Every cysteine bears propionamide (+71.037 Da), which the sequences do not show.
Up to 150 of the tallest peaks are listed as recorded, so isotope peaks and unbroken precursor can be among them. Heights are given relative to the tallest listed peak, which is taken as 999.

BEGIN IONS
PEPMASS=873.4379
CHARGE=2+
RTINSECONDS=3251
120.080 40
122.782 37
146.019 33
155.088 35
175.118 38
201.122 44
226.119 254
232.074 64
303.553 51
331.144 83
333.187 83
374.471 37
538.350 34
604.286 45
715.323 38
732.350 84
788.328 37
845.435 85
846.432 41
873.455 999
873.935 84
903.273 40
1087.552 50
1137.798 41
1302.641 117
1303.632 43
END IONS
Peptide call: GCVLSQELLQQEAEK (very high)
Mods: only the fixed ones; Theoretical neutral mass: 1744.8666 Da; Error: -3.0 ppm; Backbone bonds with an ion: 7 of 14; Protein's organism: Bos taurus; Order not shown by the fragments: G1-C2, S5-Q6, E7-L8, Q11-K15
Peak assignments:
int(LS) 201.12
b2 232.07
b3 331.14
y5 604.29
y6-NH3 715.32
y6 732.35
y7 845.44
y7 isotope 846.43
y9 1087.55
y11 1302.64

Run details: The sample was sourced from Bos taurus. Recorded for this sample: strain: German Holstein; material: kidney cortex and medulla; medium: total mixed ration, 15% crude protein. Protease used: trypsin. Spectrometer: Q Exactive HF.